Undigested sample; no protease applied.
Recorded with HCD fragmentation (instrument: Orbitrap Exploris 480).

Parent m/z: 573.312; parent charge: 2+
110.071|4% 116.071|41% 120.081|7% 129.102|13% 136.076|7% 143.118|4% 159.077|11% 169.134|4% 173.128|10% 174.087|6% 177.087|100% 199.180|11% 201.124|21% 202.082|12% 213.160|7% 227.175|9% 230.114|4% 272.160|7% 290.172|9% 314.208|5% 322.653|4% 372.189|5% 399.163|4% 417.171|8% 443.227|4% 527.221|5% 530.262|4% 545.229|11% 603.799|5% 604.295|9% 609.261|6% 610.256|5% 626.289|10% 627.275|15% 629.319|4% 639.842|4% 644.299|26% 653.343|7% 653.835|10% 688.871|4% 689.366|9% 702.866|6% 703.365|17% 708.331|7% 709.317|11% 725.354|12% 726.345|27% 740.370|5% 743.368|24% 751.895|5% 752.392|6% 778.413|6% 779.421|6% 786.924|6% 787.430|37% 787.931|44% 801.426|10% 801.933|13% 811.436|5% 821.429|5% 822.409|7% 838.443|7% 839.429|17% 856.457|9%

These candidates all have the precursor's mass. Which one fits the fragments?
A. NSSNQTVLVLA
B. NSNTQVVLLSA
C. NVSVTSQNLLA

Chosen: B (NSNTQVVLLSA). Matched b and y ions stand at 1 for A, 8 for B and 0 for C.

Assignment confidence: 0.99
Annotation:
  177.087 y2
  726.345 b7-NH3
  644.299 b6
  743.368 b7
  201.124 int. LS
  839.429 b8-NH3
  627.275 b6-NH3
  725.354 b7-H2O
  202.082 b2
  159.077 y2-H2O
  199.180 int. LL-CO
  545.229 b5
  626.289 b6-H2O
  173.128 int. LS-CO
  856.457 b8
  290.172 y3
  227.175 int. LL
  417.171 b4
  213.160 int. VL
  838.443 b8-H2O
  272.160 y3-H2O
  174.087 a2
  527.221 b5-H2O
  314.208 int. LLS
  443.227 int. NTQV
  399.163 b4-H2O
  230.114 int. TQ